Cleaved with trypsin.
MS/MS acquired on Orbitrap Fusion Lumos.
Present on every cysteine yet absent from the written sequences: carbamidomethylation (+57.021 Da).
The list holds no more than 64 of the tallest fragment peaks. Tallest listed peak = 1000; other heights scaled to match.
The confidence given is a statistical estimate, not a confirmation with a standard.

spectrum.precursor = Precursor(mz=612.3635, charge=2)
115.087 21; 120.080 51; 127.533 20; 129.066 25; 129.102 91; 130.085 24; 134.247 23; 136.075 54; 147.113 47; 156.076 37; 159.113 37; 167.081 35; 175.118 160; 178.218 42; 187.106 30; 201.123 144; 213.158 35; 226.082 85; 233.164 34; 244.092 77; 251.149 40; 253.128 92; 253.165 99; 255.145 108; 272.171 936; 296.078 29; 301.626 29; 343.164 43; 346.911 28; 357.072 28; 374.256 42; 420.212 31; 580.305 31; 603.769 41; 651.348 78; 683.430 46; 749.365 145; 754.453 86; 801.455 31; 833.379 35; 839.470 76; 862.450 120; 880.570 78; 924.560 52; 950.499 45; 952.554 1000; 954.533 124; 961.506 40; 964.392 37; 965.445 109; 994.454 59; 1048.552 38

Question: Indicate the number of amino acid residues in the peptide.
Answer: Residue count: 12.

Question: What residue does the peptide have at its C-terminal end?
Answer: R = arginine.

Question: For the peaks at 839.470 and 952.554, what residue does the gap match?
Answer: Taking the difference yields 113.084, in agreement with leucine or isoleucine (L/I), residue mass 113.084.

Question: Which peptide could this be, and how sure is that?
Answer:
1. LRAEAGLGALPR (firm)

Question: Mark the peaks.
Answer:
internal-AG: 129.066
y1+: 175.118
b2-NH3+: 253.165
y2-NH3+: 255.145
y2+: 272.171
y8+: 754.453
b9+: 839.470
a10+: 924.560
b10+: 952.554
y10+: 954.533

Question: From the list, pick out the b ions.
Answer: b9 and b10.

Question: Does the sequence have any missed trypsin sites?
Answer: Yes: after R2 (1 in all).